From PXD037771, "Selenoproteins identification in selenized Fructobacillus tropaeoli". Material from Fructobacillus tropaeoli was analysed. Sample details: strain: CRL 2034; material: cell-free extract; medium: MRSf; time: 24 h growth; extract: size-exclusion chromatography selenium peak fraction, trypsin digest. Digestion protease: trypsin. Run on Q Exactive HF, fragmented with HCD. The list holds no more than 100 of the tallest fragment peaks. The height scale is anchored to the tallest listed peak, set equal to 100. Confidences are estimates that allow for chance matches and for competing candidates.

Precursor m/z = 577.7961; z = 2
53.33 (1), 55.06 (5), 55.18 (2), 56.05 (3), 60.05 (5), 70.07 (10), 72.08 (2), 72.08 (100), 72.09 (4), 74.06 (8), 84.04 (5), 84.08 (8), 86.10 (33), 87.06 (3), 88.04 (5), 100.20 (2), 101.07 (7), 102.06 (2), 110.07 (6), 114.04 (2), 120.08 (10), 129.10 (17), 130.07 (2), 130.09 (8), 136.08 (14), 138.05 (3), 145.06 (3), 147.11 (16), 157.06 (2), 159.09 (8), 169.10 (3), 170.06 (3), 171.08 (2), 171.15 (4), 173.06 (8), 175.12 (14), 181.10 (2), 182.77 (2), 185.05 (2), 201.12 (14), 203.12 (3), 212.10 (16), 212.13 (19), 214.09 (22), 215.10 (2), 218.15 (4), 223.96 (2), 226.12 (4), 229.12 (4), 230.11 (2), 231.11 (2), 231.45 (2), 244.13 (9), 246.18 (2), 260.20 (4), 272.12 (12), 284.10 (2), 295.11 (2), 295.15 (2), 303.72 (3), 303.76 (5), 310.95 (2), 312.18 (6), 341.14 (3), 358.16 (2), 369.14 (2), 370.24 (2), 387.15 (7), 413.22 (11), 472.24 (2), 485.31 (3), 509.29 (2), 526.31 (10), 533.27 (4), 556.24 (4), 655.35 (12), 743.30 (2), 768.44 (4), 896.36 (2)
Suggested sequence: DGVDLELTHR
Confidence: 99%
Formula: C48H79N15O18; Theoretical neutral mass: 1153.5728 Da; Precursor error: +4.2 ppm; Bonds covered: 8 of 9; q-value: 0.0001; Protein match: Transcriptional regulatory protein WalR (FTRO_0080290, A0A3F3HB24); Protein positions: 152-161; Precursor neutral mass: 1153.578 Da; Stretches of unproven order: D1-G2
Peaks accounted for:
Imm-V	72.08
Imm-T	74.06
Imm-E-H2O	84.04
Imm-L/I	86.10
a1	88.04
Imm-E	102.06
Imm-H	110.07
a2	145.06
b2	173.06
y1	175.12
DL-CO internal	201.12
VD internal	215.10
DL internal	229.12
a3	244.13
b3	272.12
y2-NH3	295.15
y2	312.18
DLE internal	358.16
b4-H2O	369.14
b4	387.15
y3	413.22
y4-NH3	509.29
y4	526.31
y5	655.35
y6	768.44